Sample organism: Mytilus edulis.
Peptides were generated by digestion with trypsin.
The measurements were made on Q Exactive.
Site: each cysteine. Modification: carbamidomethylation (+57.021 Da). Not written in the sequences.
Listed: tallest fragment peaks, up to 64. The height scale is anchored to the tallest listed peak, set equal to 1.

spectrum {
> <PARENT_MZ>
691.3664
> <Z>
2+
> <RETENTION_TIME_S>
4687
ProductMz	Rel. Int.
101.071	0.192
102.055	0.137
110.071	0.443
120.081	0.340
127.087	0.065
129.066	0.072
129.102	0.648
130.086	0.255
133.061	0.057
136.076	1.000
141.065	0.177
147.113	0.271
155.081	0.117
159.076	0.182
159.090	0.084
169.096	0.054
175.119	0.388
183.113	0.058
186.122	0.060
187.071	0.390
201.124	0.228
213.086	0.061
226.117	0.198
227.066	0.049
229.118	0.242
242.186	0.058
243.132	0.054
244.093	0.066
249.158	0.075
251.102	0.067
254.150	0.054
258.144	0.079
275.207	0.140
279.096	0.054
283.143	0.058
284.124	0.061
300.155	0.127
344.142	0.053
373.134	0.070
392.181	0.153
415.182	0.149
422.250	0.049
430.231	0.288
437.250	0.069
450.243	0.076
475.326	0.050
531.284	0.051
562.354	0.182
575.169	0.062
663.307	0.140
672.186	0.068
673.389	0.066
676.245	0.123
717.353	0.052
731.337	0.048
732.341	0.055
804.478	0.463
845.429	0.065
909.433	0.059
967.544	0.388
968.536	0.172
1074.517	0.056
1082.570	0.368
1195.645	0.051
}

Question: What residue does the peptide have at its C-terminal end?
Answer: Lysine, written K.

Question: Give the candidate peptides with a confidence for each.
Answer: ADLDYIESSIKK, very high

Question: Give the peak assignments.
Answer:
- 147.113: y(1)
- 275.207: y(2)
- 475.326: y(4)
- 562.354: y(5)
- 804.478: y(7)
- 967.544: y(8)
- 1082.570: y(9)
- 1195.645: y(10)
- 187.071: b(2)
- 300.155: b(3)
- 415.182: b(4)
- 129.102: y(1)-H2O
- 130.086: y(1)-NH3
- 673.389: y(6)-H2O
- 159.076: a(2)
- 183.113: SI-H2O internal
- 201.124: SI internal
- 229.118: DL internal
- 242.186: IK internal
- 243.132: IE internal
- 251.102: DY-CO internal
- 279.096: DY internal
- 344.142: DLD internal
- 392.181: LDY internal
- 102.055: immonium E
- 136.076: immonium Y

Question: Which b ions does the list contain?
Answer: b2, b3 and b4.

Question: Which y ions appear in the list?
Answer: y1, y2, y4, y5, y7, y8, y9 and y10.